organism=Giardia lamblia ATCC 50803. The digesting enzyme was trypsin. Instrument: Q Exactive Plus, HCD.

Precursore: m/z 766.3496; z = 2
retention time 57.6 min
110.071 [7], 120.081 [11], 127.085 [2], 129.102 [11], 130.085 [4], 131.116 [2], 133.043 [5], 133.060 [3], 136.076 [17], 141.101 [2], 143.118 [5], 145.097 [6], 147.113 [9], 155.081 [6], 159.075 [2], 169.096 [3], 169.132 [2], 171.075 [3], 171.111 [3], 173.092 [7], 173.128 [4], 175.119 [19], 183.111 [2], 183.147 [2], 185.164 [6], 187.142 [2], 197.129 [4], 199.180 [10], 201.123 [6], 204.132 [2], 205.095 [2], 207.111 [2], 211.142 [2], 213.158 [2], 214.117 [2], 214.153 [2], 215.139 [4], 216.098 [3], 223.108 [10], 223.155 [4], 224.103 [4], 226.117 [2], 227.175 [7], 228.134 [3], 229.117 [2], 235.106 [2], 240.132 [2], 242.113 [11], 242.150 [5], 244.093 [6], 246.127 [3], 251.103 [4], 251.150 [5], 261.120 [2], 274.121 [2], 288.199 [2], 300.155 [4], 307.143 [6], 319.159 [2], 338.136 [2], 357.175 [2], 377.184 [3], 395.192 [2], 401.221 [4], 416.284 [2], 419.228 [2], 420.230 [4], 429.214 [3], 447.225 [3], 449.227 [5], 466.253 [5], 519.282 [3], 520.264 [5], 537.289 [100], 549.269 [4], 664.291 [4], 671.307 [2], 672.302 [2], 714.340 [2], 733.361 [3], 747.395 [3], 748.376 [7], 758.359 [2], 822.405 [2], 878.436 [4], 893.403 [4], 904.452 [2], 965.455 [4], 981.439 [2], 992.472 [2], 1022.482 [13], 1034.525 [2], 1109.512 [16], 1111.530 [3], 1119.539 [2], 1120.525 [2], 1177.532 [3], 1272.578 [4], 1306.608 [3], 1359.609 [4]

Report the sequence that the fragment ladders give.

The precursor, m/z 766.3496 with charge state 2+, has neutral mass 1530.685 Da.

y series, read from the C-terminus, starting from water plus a proton (19.018):
y1 147.113: +128.095 = K
y2 307.143: +160.030 = C(+57.02)
y3 420.230: +113.087 = L/I
y4 549.269: +129.039 = E
y5 664.291: +115.022 = D
y7 878.436: +214.145 = a gap (could be L/I + T, in either order)
y8 965.455: +87.019 = S
y9 1022.482: +57.027 = G
y10 1109.512: +87.030 = S
y11 1272.578: +163.066 = Y
y12 1359.609: +87.031 = S
MH+ - last y ion: 172.08 = a gap (could be A + T, in either order)

From these steps alone: [172.08 Da]SYSGS[214.145 Da]DELC(+57.02)K. I and L are not distinguished.

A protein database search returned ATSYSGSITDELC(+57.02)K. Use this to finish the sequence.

172.08 Da is AT, whose residues add up to 172.085.
214.145 Da is IT, whose residues add up to 214.132.
Its calculated mass is 1530.687 Da, and the precursor gives 1530.685.

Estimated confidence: 0.99
Fragment assignments:
* 136.076 = Y immonium
* 1109.512 = y10
* 1022.482 = y9
* 129.102 = y1-H2O
* 242.113 = b3-H2O
* 147.113 = y1
* 173.092 = b2
* 155.081 = b2-H2O
* 307.143 = y2
* 145.097 = a2
* 133.043 = C(cam) immonium
* 664.291 = y5
* 1359.609 = y12
* 1272.578 = y11
* 420.230 = y3
* 878.436 = y7
* 130.085 = y1-NH3
* 549.269 = y4
* 965.455 = y8
* 671.307 = y12-H2O++
* 338.136 = internal SYS